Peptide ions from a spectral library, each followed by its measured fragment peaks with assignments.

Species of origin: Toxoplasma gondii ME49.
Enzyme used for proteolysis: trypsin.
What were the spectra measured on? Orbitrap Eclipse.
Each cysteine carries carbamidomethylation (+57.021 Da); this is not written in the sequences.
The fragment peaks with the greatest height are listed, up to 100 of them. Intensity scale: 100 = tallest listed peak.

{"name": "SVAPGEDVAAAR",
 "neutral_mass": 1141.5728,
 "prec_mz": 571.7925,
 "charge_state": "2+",
 "mz_values": [84.044,84.081,86.096,94.288,102.056,105.648,110.071,118.377,120.081,129.102,129.111,130.085,136.075,147.111,155.082,157.096,158.015,159.112,173.128,175.119,175.681,187.107,201.123,208.655,303.213,372.196,388.232,399.151,416.298,434.207,443.225,478.745,487.301,515.367,549.819,602.322,608.274,608.779,642.342,649.799,673.291,673.432,674.420,681.794,682.293,709.329,723.307,731.367,770.462,771.464,786.379,788.390,832.415,843.499,885.444,922.447,942.564,949.429,956.481,1029.469],
 "intensity_values": [3,4,15,3,4,3,14,4,4,19,4,6,17,4,5,4,5,17,15,18,5,34,13,5,11,6,6,7,20,6,100,22,11,7,24,7,11,14,6,7,30,16,9,15,21,9,7,7,13,21,13,40,7,12,65,7,15,14,16,7],
 "label": ["E-H2O immonium","","","","E immonium","","","","","","","","","","int(PG)","","","a2","","y1","","b2","","","","","y4","int(PGED)","","","y9^2+","y10^2+","y5","","","y6","","","","","","","","","","","","y7","","","","y8","","","y9","","","","y10",""]}
Match confidence: 0.99